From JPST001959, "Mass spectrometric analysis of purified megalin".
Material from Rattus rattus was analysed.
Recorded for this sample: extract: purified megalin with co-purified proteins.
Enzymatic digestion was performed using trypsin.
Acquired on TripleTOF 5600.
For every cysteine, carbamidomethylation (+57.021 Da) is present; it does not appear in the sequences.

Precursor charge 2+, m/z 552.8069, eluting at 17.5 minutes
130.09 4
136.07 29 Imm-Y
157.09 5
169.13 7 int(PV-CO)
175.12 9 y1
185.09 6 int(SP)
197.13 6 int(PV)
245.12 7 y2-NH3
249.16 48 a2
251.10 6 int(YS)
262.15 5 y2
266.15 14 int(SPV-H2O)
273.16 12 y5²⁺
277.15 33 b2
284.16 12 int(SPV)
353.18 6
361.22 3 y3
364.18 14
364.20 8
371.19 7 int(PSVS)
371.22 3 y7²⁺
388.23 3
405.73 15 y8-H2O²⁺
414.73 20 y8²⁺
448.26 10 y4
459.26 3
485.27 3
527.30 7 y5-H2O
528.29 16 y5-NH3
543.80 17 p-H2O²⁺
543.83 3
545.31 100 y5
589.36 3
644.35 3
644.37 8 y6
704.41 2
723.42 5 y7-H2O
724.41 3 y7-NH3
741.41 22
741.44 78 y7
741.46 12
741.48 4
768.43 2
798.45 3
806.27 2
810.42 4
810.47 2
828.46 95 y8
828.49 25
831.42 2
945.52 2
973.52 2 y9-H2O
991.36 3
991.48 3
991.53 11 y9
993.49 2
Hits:
  LYSPVPSVSR, very high, 99%
Explained intensity: 80%
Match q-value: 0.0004